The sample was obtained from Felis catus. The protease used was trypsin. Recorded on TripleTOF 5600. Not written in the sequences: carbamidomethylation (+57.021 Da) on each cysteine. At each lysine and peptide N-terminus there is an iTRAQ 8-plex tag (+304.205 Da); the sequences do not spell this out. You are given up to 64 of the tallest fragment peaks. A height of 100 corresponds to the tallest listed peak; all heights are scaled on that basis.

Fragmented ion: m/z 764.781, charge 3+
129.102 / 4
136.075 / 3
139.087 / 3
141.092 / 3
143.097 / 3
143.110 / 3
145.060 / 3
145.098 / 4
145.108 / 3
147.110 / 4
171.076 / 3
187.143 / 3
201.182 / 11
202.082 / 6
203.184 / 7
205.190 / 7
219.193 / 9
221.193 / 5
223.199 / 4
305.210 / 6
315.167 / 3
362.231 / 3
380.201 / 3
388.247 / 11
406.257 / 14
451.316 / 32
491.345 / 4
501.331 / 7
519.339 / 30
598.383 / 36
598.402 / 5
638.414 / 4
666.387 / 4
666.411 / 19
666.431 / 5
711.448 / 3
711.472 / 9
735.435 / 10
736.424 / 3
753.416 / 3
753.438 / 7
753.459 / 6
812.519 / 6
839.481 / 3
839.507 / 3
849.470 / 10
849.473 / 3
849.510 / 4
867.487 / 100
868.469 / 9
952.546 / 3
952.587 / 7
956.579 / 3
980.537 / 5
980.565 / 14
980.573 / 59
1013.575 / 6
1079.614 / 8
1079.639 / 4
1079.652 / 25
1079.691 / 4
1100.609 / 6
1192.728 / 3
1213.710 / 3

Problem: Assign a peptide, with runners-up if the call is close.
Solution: TLFSNIVLSGGSTLFK
Estimated confidence: 0.99

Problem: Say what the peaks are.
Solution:
451.316: y1+
598.383: y2+
711.472: y3+
812.519: y4+
956.579: y6+
1013.575: y7+
1100.609: y8+
1213.710: y9+
406.257: b1+
519.339: b2+
666.411: b3+
753.438: b4+
867.487: b5+
980.573: b6+
1079.639: b7+
1192.728: b8+
501.331: b2-H2O+
735.435: b4-H2O+
849.473: b5-H2O+
491.345: a2+
638.414: a3+
145.060: int. SG
202.082: int. SN
315.167: int. SNI
305.210: intact tag

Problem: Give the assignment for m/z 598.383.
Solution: The ion y2+ accounts for m/z 598.383: the last 2 residues (FK), charge 1+.

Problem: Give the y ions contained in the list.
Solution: y1, y2, y3, y4, y6, y7, y8 and y9.